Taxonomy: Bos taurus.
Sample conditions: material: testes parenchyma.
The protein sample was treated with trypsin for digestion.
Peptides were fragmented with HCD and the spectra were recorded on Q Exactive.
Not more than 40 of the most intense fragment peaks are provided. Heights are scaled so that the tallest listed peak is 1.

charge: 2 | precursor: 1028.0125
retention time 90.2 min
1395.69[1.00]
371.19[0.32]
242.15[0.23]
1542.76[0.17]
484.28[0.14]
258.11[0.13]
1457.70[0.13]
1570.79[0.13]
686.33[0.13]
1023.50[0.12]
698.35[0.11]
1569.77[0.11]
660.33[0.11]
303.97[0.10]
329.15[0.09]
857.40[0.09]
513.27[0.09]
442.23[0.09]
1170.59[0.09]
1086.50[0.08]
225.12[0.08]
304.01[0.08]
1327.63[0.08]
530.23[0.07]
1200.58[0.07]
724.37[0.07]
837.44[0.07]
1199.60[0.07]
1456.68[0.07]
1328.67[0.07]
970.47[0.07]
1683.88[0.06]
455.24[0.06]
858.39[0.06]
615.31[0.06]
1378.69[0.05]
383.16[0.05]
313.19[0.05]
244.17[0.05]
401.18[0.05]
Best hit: ALQEAFPGAFGELYTQNAK
P(correct): 0.90
Molecular formula: C94H139N23O29
Calculated monoisotopic mass: 2054.0109 Da
Precursor error: -0.2 ppm
Explained intensity: 59%
Cleavages seen: 8 of 18
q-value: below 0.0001
Observed mass: 2054.010 Da
Order taken from the database: A1-Q3, P7-A9, G11-E12, Y14-K19
Peaks accounted for: y6 724.37, y7 837.44, y9 1023.50, y10 1170.59, y13 1395.69, y13²⁺ 698.35, y14 1542.76, b3 313.19, b4 442.23, b5 513.27, b6 660.33, b12-H2O 1200.58, internal LQ 242.15, internal QE 258.11, internal QEA 329.15, internal LQE 371.19